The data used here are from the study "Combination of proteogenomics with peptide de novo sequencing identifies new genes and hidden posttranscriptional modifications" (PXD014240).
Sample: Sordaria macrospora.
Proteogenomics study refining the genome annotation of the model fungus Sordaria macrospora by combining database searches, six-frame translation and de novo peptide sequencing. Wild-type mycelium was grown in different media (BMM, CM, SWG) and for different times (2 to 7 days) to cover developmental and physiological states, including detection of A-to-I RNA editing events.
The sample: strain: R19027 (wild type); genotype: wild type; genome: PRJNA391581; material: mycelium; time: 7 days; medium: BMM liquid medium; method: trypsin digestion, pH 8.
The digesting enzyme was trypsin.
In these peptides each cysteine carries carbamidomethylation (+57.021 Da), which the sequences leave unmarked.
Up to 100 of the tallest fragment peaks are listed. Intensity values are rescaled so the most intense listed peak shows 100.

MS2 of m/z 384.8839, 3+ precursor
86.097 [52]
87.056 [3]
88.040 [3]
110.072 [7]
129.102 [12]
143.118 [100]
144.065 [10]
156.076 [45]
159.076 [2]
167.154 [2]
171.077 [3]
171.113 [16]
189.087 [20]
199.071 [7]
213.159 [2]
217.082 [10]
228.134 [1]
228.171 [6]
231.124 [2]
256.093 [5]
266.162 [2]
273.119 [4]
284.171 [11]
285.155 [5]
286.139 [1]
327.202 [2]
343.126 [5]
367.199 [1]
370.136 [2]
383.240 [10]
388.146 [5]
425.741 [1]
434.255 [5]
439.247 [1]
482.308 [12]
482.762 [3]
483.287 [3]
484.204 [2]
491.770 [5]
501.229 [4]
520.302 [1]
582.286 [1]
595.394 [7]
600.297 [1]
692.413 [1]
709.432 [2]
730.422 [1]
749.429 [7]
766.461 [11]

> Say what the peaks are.
Imm-L/I (86.097) | Imm-N (87.056) | Imm-D (88.040) | Imm-H (110.072) | a2 (143.118) | y1 (156.076) | TG internal (159.076) | b2 (171.113) | DT-CO internal (189.087) | DT-H2O internal (199.071) | LV internal (213.159) | DT internal (217.082) | NL internal (228.134) | VK internal (228.171) | y2-H2O (266.162) | TGN internal (273.119) | y2 (284.171) | GNL internal (285.155) | b3 (286.139) | NLV internal (327.202) | y3 (383.240) | DTGN internal (388.146) | y8-NH3++ (425.741) | y8++ (434.255) | y4 (482.308) | y9-H2O++ (482.762) | y9++ (491.770) | y5 (595.394) | y6-NH3 (692.413) | y6 (709.432) | y7-NH3 (749.429) | y7 (766.461)

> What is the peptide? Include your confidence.
1. GLDTGNLVVKH (firm, 99%)

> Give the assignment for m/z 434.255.
Ion y8++ is the peak at m/z 434.255: the last 8 residues (TGNLVVKH), charge 2+.

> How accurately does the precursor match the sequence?
The error is 0.0 ppm relative to the theoretical m/z of 384.8839.

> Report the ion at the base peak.
That peak, m/z 143.118, is a2: the first 2 residues (GL), charge 1+, minus CO.